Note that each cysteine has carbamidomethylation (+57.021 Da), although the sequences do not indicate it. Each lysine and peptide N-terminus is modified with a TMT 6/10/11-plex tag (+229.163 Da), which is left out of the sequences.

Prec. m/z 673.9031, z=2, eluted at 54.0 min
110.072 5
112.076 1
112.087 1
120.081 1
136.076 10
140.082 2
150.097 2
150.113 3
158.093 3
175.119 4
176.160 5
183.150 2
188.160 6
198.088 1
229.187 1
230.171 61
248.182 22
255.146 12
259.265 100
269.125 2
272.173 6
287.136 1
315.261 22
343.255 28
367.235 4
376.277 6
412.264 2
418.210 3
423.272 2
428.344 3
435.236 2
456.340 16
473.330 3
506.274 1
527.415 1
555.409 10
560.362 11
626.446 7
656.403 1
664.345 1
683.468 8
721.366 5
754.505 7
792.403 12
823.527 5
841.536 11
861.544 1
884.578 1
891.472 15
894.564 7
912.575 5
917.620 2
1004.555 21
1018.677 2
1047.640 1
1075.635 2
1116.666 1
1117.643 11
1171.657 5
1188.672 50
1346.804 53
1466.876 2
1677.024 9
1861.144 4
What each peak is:
- imm R-NH3, 112.087
- imm Y, 136.076
- y(1)-NH3+, 158.093
- y(1)+, 175.119
- tag ion, 230.171
- y(2)-NH3+, 255.146
- y(2)+, 272.173
- int AGAS, 287.136
- a(1)+, 315.261
- b(1)+, 343.255
- y(3)-NH3+, 418.210
- a(2)+, 428.344
- y(3)+, 435.236
- b(2)+, 456.340
- y(4)+, 506.274
- a(3)+, 527.415
- b(3)+, 555.409
- b(4)+, 626.446
- y(6)+, 664.345
- b(5)+, 683.468
- y(7)+, 721.366
- b(6)+, 754.505
- y(8)+, 792.403
- b(7)-H2O+, 823.527
- b(7)+, 841.536
- a(8)+, 884.578
- y(9)+, 891.472
- b(8)-H2O+, 894.564
- b(8)+, 912.575
- y(10)+, 1004.555
- a(9)+, 1047.640
- b(9)+, 1075.635
- parent+, 1346.804
Top candidate: LIVAGASAYPR
Match confidence: high, 99%
Next best: -
Modified residues: only the fixed ones
Formula: C59[13C]4H104N15[15N]O16
Calculated mass: 1345.7921 Da
Mass error: -0.3 ppm
Backbone bonds with an ion: 10 of 10
Protein match: Serine hydroxymethyltransferase (glyA, P39148)
Location: 166-176
Protein's organism: Bacillus subtilis
Neutral mass: 1345.792 Da
Order not fixed by the main ion series: none

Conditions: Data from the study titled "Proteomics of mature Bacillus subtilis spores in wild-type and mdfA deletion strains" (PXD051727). Sample organism: Bacillus subtilis PY79. The sample: strain: PY79; material: mature spores; extract: high pH reversed-phase peptide fraction; fraction: 8. Digested with trypsin. For these measurements the instrument was Orbitrap Fusion.